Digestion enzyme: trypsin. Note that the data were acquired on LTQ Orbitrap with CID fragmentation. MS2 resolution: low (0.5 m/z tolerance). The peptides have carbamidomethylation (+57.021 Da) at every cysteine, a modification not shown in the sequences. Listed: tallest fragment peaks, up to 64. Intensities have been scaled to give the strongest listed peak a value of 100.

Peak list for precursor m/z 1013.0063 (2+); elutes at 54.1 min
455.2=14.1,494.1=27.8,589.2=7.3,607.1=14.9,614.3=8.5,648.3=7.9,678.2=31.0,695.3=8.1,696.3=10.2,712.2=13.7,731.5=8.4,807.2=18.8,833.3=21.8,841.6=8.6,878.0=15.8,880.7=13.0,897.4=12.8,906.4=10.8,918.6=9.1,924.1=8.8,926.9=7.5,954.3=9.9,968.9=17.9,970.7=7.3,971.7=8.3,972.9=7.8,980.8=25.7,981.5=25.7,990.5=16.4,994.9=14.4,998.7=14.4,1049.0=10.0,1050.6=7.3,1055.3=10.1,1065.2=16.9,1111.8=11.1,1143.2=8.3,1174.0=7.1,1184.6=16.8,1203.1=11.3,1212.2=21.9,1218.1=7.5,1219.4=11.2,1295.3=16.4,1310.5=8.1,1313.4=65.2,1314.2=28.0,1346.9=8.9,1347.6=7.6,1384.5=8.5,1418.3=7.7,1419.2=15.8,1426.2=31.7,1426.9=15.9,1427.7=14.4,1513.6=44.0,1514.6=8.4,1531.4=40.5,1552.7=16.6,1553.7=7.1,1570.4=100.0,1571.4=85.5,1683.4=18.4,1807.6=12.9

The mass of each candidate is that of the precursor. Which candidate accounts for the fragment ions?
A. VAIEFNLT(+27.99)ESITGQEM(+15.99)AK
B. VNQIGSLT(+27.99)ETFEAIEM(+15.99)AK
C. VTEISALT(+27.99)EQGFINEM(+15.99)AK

It's B: VNQIGSLT(+27.99)ETFEAIEM(+15.99)AK. Match counts for b and y ions: 6 for A, 21 for B and 4 for C.

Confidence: probable, 90%
Peaks accounted for: b(4) at 455.2 | y(4) or b(5)-H2O at 494.1 | y(5)-H2O at 589.2 | y(5) at 607.1 | y(11)-H2O^2 at 648.3 | y(6) at 678.2 | b(7)-NH3 at 695.3 | b(7) at 712.2 | y(7) at 807.2 | y(16)^2 at 906.4 | y(8) at 954.3 | y(9) at 1055.3 | y(10) at 1184.6 | y(11)-H2O at 1295.3 | y(11) at 1313.4 | b(12) at 1347.6 | b(13) at 1418.3 | y(12) at 1426.2 | y(13) at 1513.6 | b(14) at 1531.4 | y(14) at 1570.4 | y(14)+i at 1571.4 | b(16) at 1807.6